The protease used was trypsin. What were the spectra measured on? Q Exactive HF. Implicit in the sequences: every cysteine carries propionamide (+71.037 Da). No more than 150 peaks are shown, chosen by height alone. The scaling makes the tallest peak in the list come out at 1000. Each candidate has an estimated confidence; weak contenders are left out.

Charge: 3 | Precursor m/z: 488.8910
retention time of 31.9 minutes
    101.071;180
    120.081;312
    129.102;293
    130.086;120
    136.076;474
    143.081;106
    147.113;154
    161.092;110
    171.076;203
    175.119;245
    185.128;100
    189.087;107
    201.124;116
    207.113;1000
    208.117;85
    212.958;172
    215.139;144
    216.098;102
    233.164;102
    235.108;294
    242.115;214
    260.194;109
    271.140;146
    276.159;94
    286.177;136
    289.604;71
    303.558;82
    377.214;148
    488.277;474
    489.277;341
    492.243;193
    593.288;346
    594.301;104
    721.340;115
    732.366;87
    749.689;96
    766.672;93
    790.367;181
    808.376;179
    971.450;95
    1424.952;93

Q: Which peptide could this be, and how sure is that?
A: SFSTAYSQTDTTR - 99%

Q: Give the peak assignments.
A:
101.071: Imm-Q
120.081: Imm-F
136.076: Imm-Y
161.092: int. ST-28
171.076: int. ST-18
175.119: y1
189.087: int. ST
207.113: a2
208.117: a2 13C
216.098: int. SQ
235.108: b2
377.214: y3
492.243: y4
593.288: y5
721.340: y6
790.367: y7-18
808.376: y7
971.450: y8

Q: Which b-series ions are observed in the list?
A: b2.

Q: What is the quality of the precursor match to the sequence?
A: With a calculated m/z of 488.8916, the error comes to -1.1 ppm.

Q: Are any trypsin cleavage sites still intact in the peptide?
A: No missed sites.